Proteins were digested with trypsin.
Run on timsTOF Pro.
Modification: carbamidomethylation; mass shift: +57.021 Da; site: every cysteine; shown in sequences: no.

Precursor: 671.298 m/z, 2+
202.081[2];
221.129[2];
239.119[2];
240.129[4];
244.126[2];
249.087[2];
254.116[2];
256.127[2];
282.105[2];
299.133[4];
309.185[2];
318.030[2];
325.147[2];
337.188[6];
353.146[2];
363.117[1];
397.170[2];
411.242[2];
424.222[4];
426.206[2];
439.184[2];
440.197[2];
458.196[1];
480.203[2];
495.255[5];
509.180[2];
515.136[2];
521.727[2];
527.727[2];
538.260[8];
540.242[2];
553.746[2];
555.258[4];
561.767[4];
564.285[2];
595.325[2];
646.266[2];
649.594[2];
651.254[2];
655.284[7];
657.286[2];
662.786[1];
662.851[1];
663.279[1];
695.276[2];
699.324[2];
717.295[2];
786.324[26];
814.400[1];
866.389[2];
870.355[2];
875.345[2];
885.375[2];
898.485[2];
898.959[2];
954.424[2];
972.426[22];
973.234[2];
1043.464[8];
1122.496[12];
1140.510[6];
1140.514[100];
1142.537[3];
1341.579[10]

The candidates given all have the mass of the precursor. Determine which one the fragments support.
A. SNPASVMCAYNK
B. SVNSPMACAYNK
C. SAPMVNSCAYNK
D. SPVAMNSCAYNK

A. Matched ions (b and y): 9 for A, 4 for B, 4 for C and 3 for D.

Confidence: very strong, 99%
Fragment annotation: 202.081 (b2), 244.126 (y2-NH3), 256.127 (int PAS), 282.105 (b3-NH3), 299.133 (b3), 353.146 (b4-NH3), 363.117 (int MCA), 424.222 (y3), 495.255 (y4), 509.180 (int CAYN), 538.260 (b6-H2O), 646.266 (int PASVMC), 655.284 (y5), 662.786 (precursor-NH3²⁺), 786.324 (y6), 972.426 (y8), 1043.464 (y9), 1122.496 (y10-H2O), 1140.514 (y10)